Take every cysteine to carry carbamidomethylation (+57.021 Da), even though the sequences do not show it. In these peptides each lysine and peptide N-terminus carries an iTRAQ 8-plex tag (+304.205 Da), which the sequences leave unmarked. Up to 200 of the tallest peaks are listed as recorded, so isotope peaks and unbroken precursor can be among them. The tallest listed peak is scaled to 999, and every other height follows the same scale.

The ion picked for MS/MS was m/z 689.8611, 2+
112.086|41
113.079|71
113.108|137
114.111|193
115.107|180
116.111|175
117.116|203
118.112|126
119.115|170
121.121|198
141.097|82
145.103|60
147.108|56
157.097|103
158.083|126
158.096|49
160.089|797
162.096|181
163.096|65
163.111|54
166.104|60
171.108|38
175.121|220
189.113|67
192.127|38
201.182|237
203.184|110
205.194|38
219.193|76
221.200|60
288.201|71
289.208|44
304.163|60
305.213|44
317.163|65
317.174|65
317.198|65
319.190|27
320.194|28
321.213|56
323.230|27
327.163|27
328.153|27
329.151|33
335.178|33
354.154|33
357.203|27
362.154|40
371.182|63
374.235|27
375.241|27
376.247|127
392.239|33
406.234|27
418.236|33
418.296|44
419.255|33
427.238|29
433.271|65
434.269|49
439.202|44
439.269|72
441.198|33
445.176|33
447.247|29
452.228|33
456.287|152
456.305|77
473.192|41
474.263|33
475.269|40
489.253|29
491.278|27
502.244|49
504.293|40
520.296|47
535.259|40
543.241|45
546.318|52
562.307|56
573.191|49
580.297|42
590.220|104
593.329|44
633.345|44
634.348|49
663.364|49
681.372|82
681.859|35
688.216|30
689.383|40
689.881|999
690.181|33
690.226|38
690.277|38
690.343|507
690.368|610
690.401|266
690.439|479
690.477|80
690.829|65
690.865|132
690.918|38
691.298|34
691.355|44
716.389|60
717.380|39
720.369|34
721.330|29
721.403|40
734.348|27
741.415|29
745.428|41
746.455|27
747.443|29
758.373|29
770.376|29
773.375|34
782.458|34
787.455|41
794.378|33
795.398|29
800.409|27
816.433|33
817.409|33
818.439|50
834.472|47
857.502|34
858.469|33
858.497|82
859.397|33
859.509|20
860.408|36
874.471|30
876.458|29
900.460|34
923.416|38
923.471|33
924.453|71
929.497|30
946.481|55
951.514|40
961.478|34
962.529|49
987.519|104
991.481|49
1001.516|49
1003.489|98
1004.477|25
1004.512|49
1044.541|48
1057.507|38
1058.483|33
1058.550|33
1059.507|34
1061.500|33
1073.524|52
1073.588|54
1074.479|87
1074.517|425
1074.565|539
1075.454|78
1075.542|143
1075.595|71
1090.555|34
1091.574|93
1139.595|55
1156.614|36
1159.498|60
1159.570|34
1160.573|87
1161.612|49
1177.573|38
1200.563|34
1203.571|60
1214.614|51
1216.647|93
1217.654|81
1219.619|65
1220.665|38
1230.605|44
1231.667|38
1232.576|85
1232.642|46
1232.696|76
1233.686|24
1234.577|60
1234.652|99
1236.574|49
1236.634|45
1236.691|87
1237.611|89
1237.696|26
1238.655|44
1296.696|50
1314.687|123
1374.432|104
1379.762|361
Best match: AGETMEPALR
How sure: 90%
PTMs: only the fixed ones
Matched intensity: 16%
Bonds covered: 7 of 9
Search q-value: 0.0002
Protein match: Uridine-cytidine kinase-like 1 (Uckl1, Q91YL3)
Precursor neutral mass: 1377.708 Da
Explained peaks: 175.12: y1, 288.20: y2, 456.29: y4, 716.39: y6, 817.41: y7, 946.48: y8, 1003.49: y9, 502.24: y9(2+), 376.25: b1, 433.27: b2, 562.31: b3, 663.36: b4, 439.27: y4-NH3, 800.41: y7-NH3, 1073.52: b8-H2O, 112.09: imm R-NH3, 305.21: cleaved tag, 113.11: reporter ion, 114.11: reporter ion, 115.11: reporter ion, 116.11: reporter ion, 117.12: reporter ion, 118.11: reporter ion, 119.12: reporter ion, 121.12: reporter ion

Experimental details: The material is from Mus musculus. The protease here was trypsin. Instrument of acquisition: TripleTOF 5600.